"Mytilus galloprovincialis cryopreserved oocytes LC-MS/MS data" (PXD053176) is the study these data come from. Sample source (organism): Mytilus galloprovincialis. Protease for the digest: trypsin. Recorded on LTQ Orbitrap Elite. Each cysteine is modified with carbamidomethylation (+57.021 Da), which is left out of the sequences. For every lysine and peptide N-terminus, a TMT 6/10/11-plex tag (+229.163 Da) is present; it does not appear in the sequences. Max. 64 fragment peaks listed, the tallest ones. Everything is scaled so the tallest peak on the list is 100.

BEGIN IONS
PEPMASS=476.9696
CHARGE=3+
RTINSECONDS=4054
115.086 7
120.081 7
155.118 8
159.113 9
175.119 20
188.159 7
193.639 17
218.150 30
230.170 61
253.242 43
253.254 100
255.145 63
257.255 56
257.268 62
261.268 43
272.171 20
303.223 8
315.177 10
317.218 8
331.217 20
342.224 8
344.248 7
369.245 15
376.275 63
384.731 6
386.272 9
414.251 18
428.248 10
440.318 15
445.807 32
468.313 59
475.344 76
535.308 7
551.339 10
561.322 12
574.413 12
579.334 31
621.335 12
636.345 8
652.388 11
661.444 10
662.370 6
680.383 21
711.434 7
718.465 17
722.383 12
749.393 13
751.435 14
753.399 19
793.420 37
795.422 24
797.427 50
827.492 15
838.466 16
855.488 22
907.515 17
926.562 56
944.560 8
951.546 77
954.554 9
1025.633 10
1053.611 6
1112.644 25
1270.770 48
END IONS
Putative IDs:
* RVPEGSVVK, probability 99%
Mods: only the fixed ones
Mass error: +0.3 ppm
Backbone bonds with an ion: 7 of 8
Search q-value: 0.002
Species: Mytilus galloprovincialis
Specificity: one end was not made by the enzyme
Matched peaks: 193.639 = b1 2+, 230.170 = intact tag, 376.275 = y1, 384.731 = b5 2+, 386.272 = b1, 428.248 = b6 2+, 468.313 = b2-NH3, 475.344 = y2, 574.413 = y3, 661.444 = y4, 711.434 = b4, 718.465 = y5, 751.435 = b5-NH3, 827.492 = a6, 838.466 = b6-NH3, 855.488 = b6, 926.562 = a7, 944.560 = y7, 954.554 = b7